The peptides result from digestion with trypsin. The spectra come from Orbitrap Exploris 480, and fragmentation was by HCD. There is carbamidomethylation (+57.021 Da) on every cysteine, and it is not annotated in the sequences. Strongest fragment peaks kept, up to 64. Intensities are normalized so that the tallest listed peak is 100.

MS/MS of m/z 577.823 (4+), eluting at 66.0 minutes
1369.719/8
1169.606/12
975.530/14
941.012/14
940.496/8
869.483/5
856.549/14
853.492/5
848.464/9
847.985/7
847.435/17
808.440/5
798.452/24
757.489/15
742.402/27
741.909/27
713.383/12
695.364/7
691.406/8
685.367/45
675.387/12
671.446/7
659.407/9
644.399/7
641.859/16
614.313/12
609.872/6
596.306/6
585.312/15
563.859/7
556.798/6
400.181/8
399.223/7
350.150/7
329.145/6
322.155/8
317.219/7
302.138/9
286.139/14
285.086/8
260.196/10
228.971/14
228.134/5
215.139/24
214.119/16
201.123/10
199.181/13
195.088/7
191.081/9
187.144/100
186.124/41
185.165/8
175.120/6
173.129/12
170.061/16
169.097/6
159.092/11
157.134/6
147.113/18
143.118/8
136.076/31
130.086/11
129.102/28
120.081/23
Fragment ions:
- 147.113: y1+
- 260.196: y2+
- 675.387: y6+
- 847.435: y8+
- 975.530: y9+
- 556.798: y10++
- 1169.606: y11+
- 585.312: y11++
- 1369.719: y13+
- 685.367: y13++
- 741.909: y14++
- 798.452: y15++
- 847.985: y16++
- 941.012: y18++
- 215.139: b2+
- 614.313: b6+
- 713.383: b7+
- 129.102: y1-H2O+
- 130.086: y1-NH3+
- 596.306: b6-H2O+
- 187.144: a2+
- 173.129: internal IS-CO
- 186.124: internal KG
- 195.088: internal GH
- 201.123: internal IS
- 214.119: internal NV
- 228.134: internal LN
- 286.139: internal VDA
- 329.145: internal NVD
- 399.223: internal DAVI
- 400.181: internal NVDA
Best candidate: TLNVDAVIISIGHKGDLGNMLK - firm
Modifications: none
Elemental formula: C101H174N28O31S
Monoisotopic mass: 2307.2621 Da
Intensity explained: 61%
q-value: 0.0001
Observed mass: 2307.263 Da